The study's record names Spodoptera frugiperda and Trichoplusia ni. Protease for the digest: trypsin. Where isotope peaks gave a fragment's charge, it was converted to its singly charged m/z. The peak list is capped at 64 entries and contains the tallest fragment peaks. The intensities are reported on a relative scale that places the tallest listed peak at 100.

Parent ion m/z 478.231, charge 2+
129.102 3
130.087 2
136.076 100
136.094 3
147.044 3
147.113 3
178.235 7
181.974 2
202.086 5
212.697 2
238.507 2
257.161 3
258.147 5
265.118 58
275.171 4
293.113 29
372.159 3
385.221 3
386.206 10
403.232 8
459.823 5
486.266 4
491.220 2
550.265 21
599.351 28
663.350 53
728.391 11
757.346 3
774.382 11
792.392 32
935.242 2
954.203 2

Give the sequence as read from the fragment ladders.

Since the precursor at m/z 478.231 has charge 2+, its neutral mass is 954.447 Da.

For the y series, read from the C-terminus and start from water plus a proton (19.018):
y1 147.113: +128.095 = K
y2 275.171: +128.058 = Q
y3 403.232: +128.061 = Q
y4 550.265: +147.033 = M(+15.99)
y5 663.350: +113.085 = L/I
y6 792.392: +129.042 = E
The last y ion falls 163.06 short of MH+, which corresponds to Y

The match is YEIM[Oxidation]QQK (calculated mass 954.448 Da). The ladders do not distinguish L from I.

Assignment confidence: 99%
Fragment assignments: y1-H2O at 129.102; y1-NH3 at 130.087; imm(Y) at 136.076; y1 at 147.113; y2-H2O at 257.161; y2-NH3 at 258.147; a2 at 265.118; y2 at 275.171; b2 at 293.113; y3-H2O at 385.221; y3-NH3 at 386.206; y3 at 403.232; y4-CH4SO at 486.266; y4 at 550.265; y5-CH4SO at 599.351; y5 at 663.350; y6-CH4SO at 728.391; y6-H2O at 774.382; y6 at 792.392